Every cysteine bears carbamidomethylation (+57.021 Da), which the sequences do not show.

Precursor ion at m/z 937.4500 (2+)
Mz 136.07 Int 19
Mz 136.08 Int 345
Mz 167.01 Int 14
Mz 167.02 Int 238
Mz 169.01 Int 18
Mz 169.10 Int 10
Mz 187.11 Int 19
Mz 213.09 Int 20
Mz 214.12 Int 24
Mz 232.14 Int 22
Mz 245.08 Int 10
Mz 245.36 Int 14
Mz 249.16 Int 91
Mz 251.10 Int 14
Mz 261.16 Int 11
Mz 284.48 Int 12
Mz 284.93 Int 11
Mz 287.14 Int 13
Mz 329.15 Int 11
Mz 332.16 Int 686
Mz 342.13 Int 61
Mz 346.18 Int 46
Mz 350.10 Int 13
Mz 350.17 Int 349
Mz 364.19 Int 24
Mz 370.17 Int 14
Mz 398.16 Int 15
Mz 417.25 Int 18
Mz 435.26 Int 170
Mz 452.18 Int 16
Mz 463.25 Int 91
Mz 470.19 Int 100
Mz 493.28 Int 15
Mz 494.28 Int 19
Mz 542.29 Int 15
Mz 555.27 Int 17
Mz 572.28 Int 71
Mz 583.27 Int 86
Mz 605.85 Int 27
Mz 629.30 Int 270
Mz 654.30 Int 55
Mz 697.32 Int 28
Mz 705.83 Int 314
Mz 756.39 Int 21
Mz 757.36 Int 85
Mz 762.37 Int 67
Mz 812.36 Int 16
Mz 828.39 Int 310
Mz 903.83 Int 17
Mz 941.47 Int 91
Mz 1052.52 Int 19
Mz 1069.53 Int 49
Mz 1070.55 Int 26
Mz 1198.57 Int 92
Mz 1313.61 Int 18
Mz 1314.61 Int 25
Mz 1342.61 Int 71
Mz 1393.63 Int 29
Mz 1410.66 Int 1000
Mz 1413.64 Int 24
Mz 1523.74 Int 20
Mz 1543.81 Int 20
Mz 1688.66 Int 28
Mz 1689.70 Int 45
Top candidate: VSYIPDEQIAQGPENGR with an M+1 precursor (prob. 90%)
Mods: none | Explained intensity: 84% | Species: Homo sapiens | Measured neutral mass: 1872.885 Da (M+1 peak)
Peak annotations:
Imm-Y 136.08
b2-H2O 169.10
b2 187.11
PD internal 213.09
y2 232.14
DE internal 245.08
SY internal 251.10
b3-H2O 332.16
PDE internal 342.13
y3 346.18
b3 350.17
SYI internal 364.19
GPEN internal 398.16
a4 435.26
b4 463.25
PDEQ internal 470.19
b5-H2O 542.29
y5 572.28
PDEQI internal 583.27
y6 629.30
PDEQIA internal 654.30
y13-NH3 2+ 697.32
y13 2+ 705.83
y7 757.36
y14 2+ 762.37
y8 828.39
y9 941.47
y10-NH3 1052.52
y10 1069.53
y11 1198.57
y12 1313.61
y12 isotope 1314.61
y13-NH3 1393.63
y13 1410.66
y14 1523.74

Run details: The material is from Homo sapiens. Proteins were proteolysed with trypsin. Ions fragmented via HCD.